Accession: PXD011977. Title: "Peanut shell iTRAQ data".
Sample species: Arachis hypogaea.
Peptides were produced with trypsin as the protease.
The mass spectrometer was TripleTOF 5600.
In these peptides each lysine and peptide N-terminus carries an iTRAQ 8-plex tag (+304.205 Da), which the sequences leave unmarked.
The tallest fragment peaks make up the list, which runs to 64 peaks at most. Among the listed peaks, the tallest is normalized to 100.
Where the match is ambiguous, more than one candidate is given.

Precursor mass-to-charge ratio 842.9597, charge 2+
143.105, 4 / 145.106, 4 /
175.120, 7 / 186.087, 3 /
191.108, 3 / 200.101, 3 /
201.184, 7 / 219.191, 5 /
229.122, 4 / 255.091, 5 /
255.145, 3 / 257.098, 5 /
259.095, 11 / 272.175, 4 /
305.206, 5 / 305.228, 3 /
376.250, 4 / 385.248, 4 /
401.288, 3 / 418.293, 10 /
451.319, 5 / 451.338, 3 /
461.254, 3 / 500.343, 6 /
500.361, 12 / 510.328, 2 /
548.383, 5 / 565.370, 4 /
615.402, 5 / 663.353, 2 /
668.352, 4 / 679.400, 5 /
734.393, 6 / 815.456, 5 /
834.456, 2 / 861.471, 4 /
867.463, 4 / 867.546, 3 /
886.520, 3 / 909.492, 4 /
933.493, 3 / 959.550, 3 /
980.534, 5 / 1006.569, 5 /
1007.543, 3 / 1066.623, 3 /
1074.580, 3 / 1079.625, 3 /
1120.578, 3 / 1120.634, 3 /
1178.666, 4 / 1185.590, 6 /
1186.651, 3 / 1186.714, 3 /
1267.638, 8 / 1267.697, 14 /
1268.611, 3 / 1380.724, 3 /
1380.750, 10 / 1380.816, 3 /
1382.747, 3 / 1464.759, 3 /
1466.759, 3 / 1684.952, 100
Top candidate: IFNYVEDVLIR (high, 98%)
Modifications: only the fixed ones
Formula: C72[13C]7H125N18[15N]O21
Monoisotopic mass: 1683.9503 Da
Cleavages seen: 6 of 10
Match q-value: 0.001
Precursor neutral mass: 1683.905 Da
Peak identities:
  175.120 y1
  401.288 y3
  418.293 b1
  500.361 y4
  565.370 b2
  679.400 b3
  834.456 precursor-NH3 2+
  1006.569 y8
  1120.578 y9
  1185.590 b7
  1267.638 b8-NH3
  1380.724 b9-NH3
  1684.952 precursor